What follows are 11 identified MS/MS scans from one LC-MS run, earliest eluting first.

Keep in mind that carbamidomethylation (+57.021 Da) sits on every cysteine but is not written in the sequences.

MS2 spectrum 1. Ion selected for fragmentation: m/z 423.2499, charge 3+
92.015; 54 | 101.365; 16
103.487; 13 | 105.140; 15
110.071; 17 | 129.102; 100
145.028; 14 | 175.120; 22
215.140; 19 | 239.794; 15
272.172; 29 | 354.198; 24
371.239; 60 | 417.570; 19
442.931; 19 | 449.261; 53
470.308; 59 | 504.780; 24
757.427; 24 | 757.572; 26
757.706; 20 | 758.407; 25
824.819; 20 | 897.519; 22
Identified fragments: y1 175.120, y2 272.172, y3 371.239, y4 470.308, b8 897.519, b8++ 449.261, y9-H2O++ 504.780, b3-NH3 354.198, precursor-NH3+++ 417.570
First choice: KLEPSDKVVPR
Match probability: 0.90
Other contenders: n/a
Modified residues: none
Elemental formula: C56H98N16O17
Calculated mass: 1266.7296 Da
Mass error: -1.4 ppm
Cleavages seen: 4 of 10
Residues whose order the peaks leave open: K1-K7

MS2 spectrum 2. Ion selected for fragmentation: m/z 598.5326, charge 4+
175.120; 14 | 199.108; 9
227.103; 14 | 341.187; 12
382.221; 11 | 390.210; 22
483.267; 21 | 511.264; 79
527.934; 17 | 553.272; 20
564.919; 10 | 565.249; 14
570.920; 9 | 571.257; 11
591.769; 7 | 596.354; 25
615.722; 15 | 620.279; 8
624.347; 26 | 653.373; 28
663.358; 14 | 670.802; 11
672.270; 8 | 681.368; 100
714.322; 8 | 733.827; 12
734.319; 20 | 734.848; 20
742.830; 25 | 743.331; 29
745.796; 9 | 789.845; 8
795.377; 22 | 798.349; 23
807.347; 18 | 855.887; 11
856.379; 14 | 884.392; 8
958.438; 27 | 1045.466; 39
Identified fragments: y1 175.120, y3 390.210, y4 553.272, y6 795.377, y7 958.438, y8 1045.466, y9++ 591.769, y10++ 620.279, y11++ 670.802, y12++ 714.322, y13++ 742.830, y14++ 807.347, y15+++ 570.920, y16++ 884.392, b4 382.221, b5 511.264, b6 624.347, b7 681.368, b7++ 341.187, b17++ 855.887, y13-H2O++ 733.827, y13-NH3++ 734.319, y14-H2O++ 798.349, b7-H2O 663.358, a5 483.267, a6 596.354, a7 653.373, int. PE-CO 199.108, int. PE 227.103, y15+++ isotope 571.257, y13++ isotope 743.331
First choice: RPGAELGPEGSTGHSYNQYSQR
Match probability: 0.99
Other contenders: n/a
Modified residues: none
Elemental formula: C100H151N33O36
Calculated mass: 2390.0999 Da
Mass error: +0.6 ppm
Cleavages seen: 17 of 21
Residues whose order the peaks leave open: R1-A4, S20-Q21

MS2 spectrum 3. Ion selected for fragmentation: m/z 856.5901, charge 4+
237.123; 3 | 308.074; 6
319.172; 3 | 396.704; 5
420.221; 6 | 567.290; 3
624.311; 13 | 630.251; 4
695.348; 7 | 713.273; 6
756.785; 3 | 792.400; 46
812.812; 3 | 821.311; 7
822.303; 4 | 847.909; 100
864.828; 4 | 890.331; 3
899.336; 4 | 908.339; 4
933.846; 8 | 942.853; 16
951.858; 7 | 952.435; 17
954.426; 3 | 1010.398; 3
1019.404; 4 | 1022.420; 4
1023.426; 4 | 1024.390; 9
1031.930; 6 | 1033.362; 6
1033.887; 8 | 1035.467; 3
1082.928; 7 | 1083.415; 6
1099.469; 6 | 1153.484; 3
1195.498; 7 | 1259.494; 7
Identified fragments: y3 319.172, y4 420.221, y5 567.290, y6 624.311, y7 695.348, y8 792.400, y8++ 396.704, y9 952.435, y10 1099.469, y11 1259.494, y11++ 630.251, b9 1022.420, b12++ 713.273, b13++ 756.785, b14++ 821.311, b15++ 864.828, b16++ 908.339, b17++ 951.858, b19++ 1082.928, y10-CH4SO 1035.467, y11-CH4SO 1195.498, b16-H2O++ 899.336, b17-H2O++ 942.853, b18-H2O++ 1024.390, int. CM[Oxidation] 308.074, b9 isotope 1023.426
First choice: DRPCQNGGHCQDSESSSYVCM[Oxidation]CPAGFTGSR
Match probability: 0.99
Other contenders: n/a
Modified residues: oxidation on M21
Elemental formula: C133H203N45O52S5
Calculated mass: 3422.3227 Da
Mass error: +2.5 ppm
Cleavages seen: 16 of 29
Residues whose order the peaks leave open: D1-H9, C10-D12, Y18-V19, G28-R30

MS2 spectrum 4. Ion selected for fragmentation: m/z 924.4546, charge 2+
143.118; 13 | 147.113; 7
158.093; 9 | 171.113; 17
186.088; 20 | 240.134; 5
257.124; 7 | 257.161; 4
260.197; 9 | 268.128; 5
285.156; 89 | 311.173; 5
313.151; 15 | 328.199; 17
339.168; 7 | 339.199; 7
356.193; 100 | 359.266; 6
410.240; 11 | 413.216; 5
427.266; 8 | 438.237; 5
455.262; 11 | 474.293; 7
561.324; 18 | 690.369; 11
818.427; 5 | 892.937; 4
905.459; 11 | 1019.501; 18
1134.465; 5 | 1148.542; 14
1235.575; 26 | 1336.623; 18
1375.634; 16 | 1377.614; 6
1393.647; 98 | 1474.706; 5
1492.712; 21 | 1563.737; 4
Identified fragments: y1 147.113, y2 260.197, y3 359.266, y4 474.293, y5 561.324, y6 690.369, y7 818.427, y8 905.459, y9 1019.501, y10 1148.542, y11 1235.575, y12 1336.623, y13 1393.647, y14 1492.712, b2 171.113, b3 285.156, b4 356.193, b5 455.262, y13-H2O 1375.634, y14-H2O 1474.706, b3-NH3 268.128, b4-NH3 339.168, b5-NH3 438.237, a2 143.118, a3 257.161, a4 328.199, a5 427.266, int. NA-CO 158.093, int. NA 186.088
First choice: AVNAVGTSENSQESDVIK
Match probability: 0.99
Other contenders: n/a
Modified residues: none
Elemental formula: C75H126N22O32
Calculated mass: 1846.8908 Da
Mass error: +2.1 ppm
Cleavages seen: 16 of 17
Residues whose order the peaks leave open: A1-V2

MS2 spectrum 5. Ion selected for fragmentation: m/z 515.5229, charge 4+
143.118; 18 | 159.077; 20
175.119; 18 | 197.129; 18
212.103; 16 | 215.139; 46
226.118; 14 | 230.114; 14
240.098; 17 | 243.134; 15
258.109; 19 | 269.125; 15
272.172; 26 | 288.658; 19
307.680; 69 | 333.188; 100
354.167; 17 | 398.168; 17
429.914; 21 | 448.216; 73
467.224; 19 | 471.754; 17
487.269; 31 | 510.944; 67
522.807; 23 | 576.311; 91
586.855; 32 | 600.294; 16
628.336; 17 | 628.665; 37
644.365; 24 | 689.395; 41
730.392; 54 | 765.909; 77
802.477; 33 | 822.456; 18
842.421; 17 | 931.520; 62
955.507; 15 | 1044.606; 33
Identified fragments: y1 175.119, y3 333.188, y4 448.216, y5 576.311, y5++ 288.658, y6 689.395, y7 802.477, y8 931.520, y9 1044.606, y9++ 522.807, y10++ 586.855, y11++ 644.365, y11+++ 429.914, y13++ 730.392, y13+++ 487.269, y14++ 765.909, y14+++ 510.944, y15++ 822.456, b2 159.077, b6 600.294, b3-H2O 269.125, b4-H2O 398.168, int. TQ-H2O 212.103, int. EI-CO 215.139, int. TQ 230.114, int. QE-H2O 240.098, int. EI 243.134, int. QE 258.109
First choice: GTQEIAGDDKIELIKDGTR
Match probability: 0.99
Other contenders: n/a
Modified residues: none
Elemental formula: C86H147N25O33
Calculated mass: 2058.0593 Da
Mass error: +1.5 ppm
Cleavages seen: 14 of 18
Residues whose order the peaks leave open: G1-T2, Q3-E4, G7-D8, G17-T18

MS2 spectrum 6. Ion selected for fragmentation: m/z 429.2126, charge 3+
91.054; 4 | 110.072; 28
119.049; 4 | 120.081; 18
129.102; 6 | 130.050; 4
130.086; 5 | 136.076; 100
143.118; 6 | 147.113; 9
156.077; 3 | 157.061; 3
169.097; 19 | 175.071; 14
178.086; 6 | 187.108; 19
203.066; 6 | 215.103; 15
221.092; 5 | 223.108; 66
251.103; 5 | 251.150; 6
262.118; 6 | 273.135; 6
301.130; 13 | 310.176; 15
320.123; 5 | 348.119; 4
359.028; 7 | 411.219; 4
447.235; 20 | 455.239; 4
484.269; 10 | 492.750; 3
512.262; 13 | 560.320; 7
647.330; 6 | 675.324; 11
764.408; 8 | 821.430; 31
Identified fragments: y1 147.113, y2 310.176, y3 447.235, y4 560.320, y6 764.408, y7 821.430, y7++ 411.219, y8++ 492.750, b2 215.103, y1-H2O 129.102, y1-NH3 130.086, a2 187.108, int. DS-CO 175.071, int. DS 203.066, int. YG 221.092, int. SY-CO 223.108, int. SY 251.103, int. LH 251.150, int. GGF 262.118, int. HY-CO 273.135, int. HY 301.130, int. GFLH 455.239, imm H 110.072, imm F 120.081, imm Y 136.076
First choice: VDSYGGFLHYK
Match probability: 0.99
Other contenders: n/a
Modified residues: none
Elemental formula: C61H84N14O17
Calculated mass: 1284.6139 Da
Mass error: +1.6 ppm
Cleavages seen: 8 of 10
Residues whose order the peaks leave open: V1-D2, G6-F7

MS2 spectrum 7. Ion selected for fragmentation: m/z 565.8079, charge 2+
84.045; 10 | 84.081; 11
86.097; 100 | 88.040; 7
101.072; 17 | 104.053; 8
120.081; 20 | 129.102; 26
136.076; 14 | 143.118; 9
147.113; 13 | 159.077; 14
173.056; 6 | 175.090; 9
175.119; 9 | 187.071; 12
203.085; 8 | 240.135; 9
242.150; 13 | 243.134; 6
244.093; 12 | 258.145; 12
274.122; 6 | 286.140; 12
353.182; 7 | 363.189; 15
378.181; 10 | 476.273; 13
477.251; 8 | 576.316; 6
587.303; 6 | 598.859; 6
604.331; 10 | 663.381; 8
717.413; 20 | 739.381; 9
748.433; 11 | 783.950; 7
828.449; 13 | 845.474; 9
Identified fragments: y1 147.113, y3 363.189, y4 476.273, y5 604.331, y6 717.413, y7 845.474, b2 173.056, b3 286.140, y1-H2O 129.102, y5-NH3 587.303, y7-NH3 828.449, a1 88.040, a3 258.145, int. LQ 242.150, imm E-H2O 84.045, imm K-NH3 84.081, imm L/I 86.097, imm Q 101.072
First choice: DGLQLQLSEK
Match probability: 0.99
Other contenders: n/a
Modified residues: none
Elemental formula: C48H83N13O18
Calculated mass: 1129.5979 Da
Mass error: +3.0 ppm
Cleavages seen: 7 of 9
Residues whose order the peaks leave open: D1-G2, S8-E9
Another precursor seems to contribute: DAGFYVVCAK, charge 2, m/z 565.27; its peaks: b2 187.071, b3 244.093, y3 378.181, y4 477.251, y5 576.316, y6 739.381

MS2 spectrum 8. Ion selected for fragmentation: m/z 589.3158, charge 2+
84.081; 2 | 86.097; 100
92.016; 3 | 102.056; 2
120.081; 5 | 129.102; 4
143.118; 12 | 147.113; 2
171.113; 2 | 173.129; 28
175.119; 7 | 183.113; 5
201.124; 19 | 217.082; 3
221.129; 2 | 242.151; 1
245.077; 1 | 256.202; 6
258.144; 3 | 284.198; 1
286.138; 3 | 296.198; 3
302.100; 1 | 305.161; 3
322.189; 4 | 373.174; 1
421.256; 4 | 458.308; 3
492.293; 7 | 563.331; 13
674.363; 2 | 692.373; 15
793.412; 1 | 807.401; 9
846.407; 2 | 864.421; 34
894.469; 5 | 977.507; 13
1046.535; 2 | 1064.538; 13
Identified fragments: y1 175.119, y2 322.189, y3 421.256, y4 492.293, y5 563.331, y6 692.373, y7 807.401, y8 864.421, y9 977.507, y10 1064.538, b2 201.124, y2-NH3 305.161, y6-H2O 674.363, y8-H2O 846.407, y10-H2O 1046.535, b2-H2O 183.113, b3-H2O 296.198, a2 173.129, int. LG-CO 143.118, int. LG 171.113, int. DE-CO 217.082, int. AAV 242.151, int. DE 245.077, int. SLG 258.144, int. LGD 286.138, int. GDE 302.100, int. SLGD 373.174, imm L/I 86.097, imm E 102.056, imm F 120.081
First choice: ISLGDEAAVFR
Match probability: 0.99
Other contenders: n/a
Modified residues: none
Elemental formula: C52H84N14O17
Calculated mass: 1176.6139 Da
Mass error: +2.7 ppm
Cleavages seen: 10 of 10
Residues whose order the peaks leave open: none

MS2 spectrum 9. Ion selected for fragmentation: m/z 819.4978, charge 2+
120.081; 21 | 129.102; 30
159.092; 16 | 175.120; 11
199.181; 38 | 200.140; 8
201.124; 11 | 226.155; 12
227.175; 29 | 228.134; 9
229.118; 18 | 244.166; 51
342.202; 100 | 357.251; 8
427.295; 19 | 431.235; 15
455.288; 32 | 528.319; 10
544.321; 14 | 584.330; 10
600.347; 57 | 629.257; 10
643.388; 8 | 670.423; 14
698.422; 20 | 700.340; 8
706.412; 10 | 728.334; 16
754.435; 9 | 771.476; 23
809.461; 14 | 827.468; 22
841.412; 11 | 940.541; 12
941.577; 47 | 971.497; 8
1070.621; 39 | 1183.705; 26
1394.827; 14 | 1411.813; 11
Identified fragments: y2 244.166, y3 357.251, y6 670.423, y7 771.476, y9 941.577, y10 1070.621, y11 1183.705, y13 1411.813, y13++ 706.412, b2 227.175, b3 342.202, b4 455.288, b7 754.435, b13 1394.827, y1-H2O 129.102, y2-H2O 226.155, a2 199.181, a4 427.295, int. LD-CO 201.124, int. LD 229.118
First choice: LLDLLEGLTGQKLPK
Match probability: 0.99
Other contenders: n/a
Modified residues: none
Elemental formula: C75H132N18O22
Calculated mass: 1636.9764 Da
Mass error: +2.9 ppm
Cleavages seen: 10 of 14
Residues whose order the peaks leave open: G10-K12, P14-K15

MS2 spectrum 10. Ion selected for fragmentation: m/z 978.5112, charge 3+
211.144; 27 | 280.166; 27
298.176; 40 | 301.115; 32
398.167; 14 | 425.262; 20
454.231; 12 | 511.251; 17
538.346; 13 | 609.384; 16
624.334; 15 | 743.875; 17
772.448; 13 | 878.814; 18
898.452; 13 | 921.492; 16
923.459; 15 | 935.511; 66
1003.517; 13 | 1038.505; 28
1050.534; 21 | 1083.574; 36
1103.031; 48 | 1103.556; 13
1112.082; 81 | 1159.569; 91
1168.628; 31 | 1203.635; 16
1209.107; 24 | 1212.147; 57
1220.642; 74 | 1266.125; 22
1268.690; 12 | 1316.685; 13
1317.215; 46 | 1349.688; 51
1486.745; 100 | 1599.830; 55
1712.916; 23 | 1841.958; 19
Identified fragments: y3 425.262, y4 538.346, y5 609.384, y6 772.448, y7 935.511, y8 1050.534, y10 1220.642, y11 1349.688, y12 1486.745, y12++ 743.875, y13 1599.830, y14 1712.916, y15 1841.958, y18++ 1083.574, y19++ 1112.082, y20++ 1168.628, y21++ 1212.147, y22++ 1268.690, y23++ 1317.215, b3 301.115, b4 398.167, b5 511.251, b13-H2O 1316.685, int. PL 211.144, int. PLS-H2O 280.166, int. PLS 298.176, int. PNIE 454.231
First choice: DGQPLSLGPNIEIIHEGLDYYALHIR
Match probability: 0.99
Other contenders: n/a
Modified residues: none
Elemental formula: C133H205N35O40
Calculated mass: 2932.5083 Da
Mass error: +1.2 ppm
Cleavages seen: 18 of 25
Residues whose order the peaks leave open: D1-Q3, P9-I11, G17-L18, H24-R26

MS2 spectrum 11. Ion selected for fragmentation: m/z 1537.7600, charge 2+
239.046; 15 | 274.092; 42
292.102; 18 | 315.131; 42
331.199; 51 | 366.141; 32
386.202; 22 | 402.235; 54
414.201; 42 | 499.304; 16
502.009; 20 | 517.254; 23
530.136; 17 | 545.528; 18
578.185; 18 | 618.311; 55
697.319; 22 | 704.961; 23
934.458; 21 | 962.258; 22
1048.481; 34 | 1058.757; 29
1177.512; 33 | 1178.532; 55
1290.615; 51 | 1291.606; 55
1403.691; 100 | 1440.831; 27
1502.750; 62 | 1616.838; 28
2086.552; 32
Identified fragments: y3 331.199, y4 402.235, y6 618.311, y10 1048.481, y11 1177.512, y12 1290.615, y13 1403.691, y14 1502.750, b3 315.131, b4 414.201, a4 386.202
First choice: AENVWGETTSAAELLVLLEDTDVTDAPSK
Match probability: 0.90
Other contenders: n/a
Modified residues: none
Elemental formula: C133H212N32O51
Calculated mass: 3073.4979 Da
Mass error: +2.4 ppm
Cleavages seen: 10 of 28
Residues whose order the peaks leave open: A1-N3, W5-L15, D20-V23, T24-D25, P27-K29

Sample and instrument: Sample origin: Sus scrofa domesticus. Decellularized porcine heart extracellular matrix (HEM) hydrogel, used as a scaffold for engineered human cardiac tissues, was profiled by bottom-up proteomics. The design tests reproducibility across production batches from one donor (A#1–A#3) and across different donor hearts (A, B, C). The sample: material: decellularized heart extracellular matrix hydrogel. The peptides come from proteins digested with trypsin. Mass spectrometer Q Exactive HF, fragmentation HCD.